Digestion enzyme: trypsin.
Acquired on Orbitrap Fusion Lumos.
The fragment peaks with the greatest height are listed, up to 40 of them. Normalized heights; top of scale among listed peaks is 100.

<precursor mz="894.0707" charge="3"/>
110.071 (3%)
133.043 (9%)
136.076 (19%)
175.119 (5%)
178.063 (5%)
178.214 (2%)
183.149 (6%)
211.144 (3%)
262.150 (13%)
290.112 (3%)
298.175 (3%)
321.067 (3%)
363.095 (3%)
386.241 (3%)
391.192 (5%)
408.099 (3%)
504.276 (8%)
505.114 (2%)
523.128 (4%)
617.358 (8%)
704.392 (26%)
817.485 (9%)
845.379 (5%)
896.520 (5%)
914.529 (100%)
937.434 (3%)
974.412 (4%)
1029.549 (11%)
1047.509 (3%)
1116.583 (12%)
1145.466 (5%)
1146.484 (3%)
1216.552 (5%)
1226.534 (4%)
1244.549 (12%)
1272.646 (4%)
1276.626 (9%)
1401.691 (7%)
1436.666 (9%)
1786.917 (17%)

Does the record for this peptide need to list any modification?
Yes, it bears carbamidomethylation on C13 and carbamidomethylation on C14.

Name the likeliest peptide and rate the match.
GSYTEGLHENGVC[+57.0215]C[+57.0215]SDPLSLLESR, probability 99%

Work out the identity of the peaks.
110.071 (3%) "immonium H"
133.043 (9%) "immonium C(cam)"
136.076 (19%) "immonium Y"
175.119 (5%) "y1"
178.063 (5%) "?"
178.214 (2%) "?"
183.149 (6%) "internal PL-CO"
211.144 (3%) "internal PL"
262.150 (13%) "y2"
290.112 (3%) "b3-H2O"
298.175 (3%) "internal PLS"
321.067 (3%) "internal C[+57.0215]C[+57.0215]"
363.095 (3%) "internal C[+57.0215]SD"
386.241 (3%) "?"
391.192 (5%) "y3"
408.099 (3%) "internal C[+57.0215]C[+57.0215]S"
504.276 (8%) "y4"
505.114 (2%) "?"
523.128 (4%) "internal C[+57.0215]C[+57.0215]SD"
617.358 (8%) "y5"
704.392 (26%) "y6"
817.485 (9%) "y7"
845.379 (5%) "b8"
896.520 (5%) "y8-H2O"
914.529 (100%) "y8"
937.434 (3%) "?"
974.412 (4%) "b9"
1029.549 (11%) "y9"
1047.509 (3%) "?"
1116.583 (12%) "y10"
1145.466 (5%) "b11"
1146.484 (3%) "?"
1216.552 (5%) "a12"
1226.534 (4%) "b12-H2O"
1244.549 (12%) "b12"
1272.646 (4%) "?"
1276.626 (9%) "y11"
1401.691 (7%) "?"
1436.666 (9%) "y12"
1786.917 (17%) "?"

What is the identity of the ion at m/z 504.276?
Ion: y4. m/z: 504.276. Corresponds to the last 4 residues (LESR), charge 1+.

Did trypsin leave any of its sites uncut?
No missed sites.

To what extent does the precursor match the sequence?
With a calculated m/z of 894.0708, the error comes to -0.1 ppm.

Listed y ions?
y1, y2, y3, y4, y5, y6, y7, y8, y9, y10, y11 and y12.